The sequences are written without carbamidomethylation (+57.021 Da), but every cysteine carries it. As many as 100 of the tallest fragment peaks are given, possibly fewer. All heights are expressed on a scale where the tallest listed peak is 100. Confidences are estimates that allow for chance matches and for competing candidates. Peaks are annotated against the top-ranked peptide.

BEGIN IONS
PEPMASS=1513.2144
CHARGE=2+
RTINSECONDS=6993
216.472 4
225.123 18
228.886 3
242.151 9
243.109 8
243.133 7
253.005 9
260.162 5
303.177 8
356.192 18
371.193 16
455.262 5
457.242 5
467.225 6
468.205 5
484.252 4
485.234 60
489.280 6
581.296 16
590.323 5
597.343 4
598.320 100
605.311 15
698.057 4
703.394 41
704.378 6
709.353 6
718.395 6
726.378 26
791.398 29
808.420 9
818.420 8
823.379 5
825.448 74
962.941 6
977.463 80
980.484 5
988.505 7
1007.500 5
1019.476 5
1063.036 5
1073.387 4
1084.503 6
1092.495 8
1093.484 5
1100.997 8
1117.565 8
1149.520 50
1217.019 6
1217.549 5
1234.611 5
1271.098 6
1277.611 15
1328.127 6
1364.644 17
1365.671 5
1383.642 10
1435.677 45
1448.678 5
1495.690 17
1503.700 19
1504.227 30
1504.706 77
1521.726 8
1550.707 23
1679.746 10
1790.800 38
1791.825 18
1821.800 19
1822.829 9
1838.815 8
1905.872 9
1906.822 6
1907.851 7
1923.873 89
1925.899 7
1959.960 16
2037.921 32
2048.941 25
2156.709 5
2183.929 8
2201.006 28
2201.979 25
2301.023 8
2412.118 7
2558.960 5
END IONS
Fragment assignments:
b5+ 598.320
y18+ 1923.873
y9+ 977.463
p-NH3++ 1504.706
b7+ 825.448
b4+ 485.234
y11+ 1149.520
y14+ 1435.677
y19+ 2037.921
p-H2O++ 1504.227
y7+ 791.398
y20+ 2201.006
b6+ 726.378
b18+ 2048.941
y15+ 1550.707
b2-H2O+ 225.123
internal-IQN 356.192
y13+ 1364.644
b3+ 371.193
b5-NH3+ 581.296
y12+ 1277.611
y25-NH3++ 1383.642
y16+ 1679.746
internal-IQ 242.151
b7-NH3+ 808.420
y18-H2O+ 1905.872
internal-QN 243.109
y20++ 1100.997
y10+ 1092.495
y20-NH3+ 2183.929
y2+ 303.177
b8+ 988.505
b2+ 243.133
y6+ 704.378
y18-NH3+ 1906.822
y24++ 1328.127
b4-H2O+ 467.225
y23++ 1271.098
b6-NH3+ 709.353
y4+ 489.280
b4-NH3+ 468.205
y5+ 590.323
y19++ 1019.476
internal-NLQV 455.262
y26++ 1448.678
a4+ 457.242
internal-QNLQ 484.252
Assignment: [+42.0106]-SIQNLQVYNPFEDASKGDGESNTSVQR, confident
Mods: acetylation on the N-terminus
Theoretical neutral mass: 3024.4061 Da
Error: +2.7 ppm
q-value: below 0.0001
Protein match: Eukaryotic translation initiation factor eIF1 (NEMVEDRAFT_v1g241461, A7RY03)
Organism: Nematostella vectensis

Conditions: Sample from Nematostella vectensis. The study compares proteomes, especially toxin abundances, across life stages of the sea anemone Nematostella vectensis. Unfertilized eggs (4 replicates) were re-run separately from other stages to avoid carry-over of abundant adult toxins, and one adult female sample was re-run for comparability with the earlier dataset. Peptides were produced with trypsin as the protease. Run on Q Exactive, fragmented with HCD.